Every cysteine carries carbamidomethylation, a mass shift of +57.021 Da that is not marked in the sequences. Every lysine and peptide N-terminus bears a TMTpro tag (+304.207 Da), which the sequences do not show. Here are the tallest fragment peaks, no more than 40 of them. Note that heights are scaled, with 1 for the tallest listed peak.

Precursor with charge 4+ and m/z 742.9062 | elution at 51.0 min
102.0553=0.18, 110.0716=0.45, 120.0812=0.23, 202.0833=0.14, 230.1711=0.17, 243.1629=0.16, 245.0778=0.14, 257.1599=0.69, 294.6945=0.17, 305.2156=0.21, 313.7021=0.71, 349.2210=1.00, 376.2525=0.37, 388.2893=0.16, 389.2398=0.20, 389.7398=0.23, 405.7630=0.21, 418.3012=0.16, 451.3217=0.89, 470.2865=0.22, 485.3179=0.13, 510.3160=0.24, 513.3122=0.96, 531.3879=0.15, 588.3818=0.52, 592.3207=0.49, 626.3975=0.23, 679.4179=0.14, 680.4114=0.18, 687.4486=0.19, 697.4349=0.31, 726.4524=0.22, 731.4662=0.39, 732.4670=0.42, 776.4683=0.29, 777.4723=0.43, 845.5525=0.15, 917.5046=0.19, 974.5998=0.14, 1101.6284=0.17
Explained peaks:
102.0553	imm E
110.0716	imm H
202.0833	internal NS
245.0778	internal ED
257.1599	b2^2+
294.6945	y2^2+
305.2156	cleaved tag
313.7021	b3^2+
349.2210	b4^2+
376.2525	b1
405.7630	b5^2+
451.3217	y1
470.2865	b6^2+
485.3179	a2
513.3122	b2
588.3818	y2
592.3207	b8^2+
626.3975	b3
679.4179	b4-H2O
687.4486	y3
697.4349	b4
917.5046	y5
1101.6284	y7
Top candidate: AHLALEEDLNSEIQALDDVHK, 99%
Monoisotopic mass: 2967.5799 Da; Explained intensity: 69%; Source protein: Transcriptional regulator ATRX (Atrx, Q61687); Protein positions: 406-426; Taxon: Mus musculus; Measured neutral mass: 2967.596 Da; Order not shown by the fragments: E7-D8, L9-Q14, A15-L16

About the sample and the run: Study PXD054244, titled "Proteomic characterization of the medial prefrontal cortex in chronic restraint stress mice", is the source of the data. Species sampled: Mus musculus. Recorded for this sample: material: medial prefrontal cortex. Digestion: trypsin. The instrument used was Orbitrap Fusion Lumos.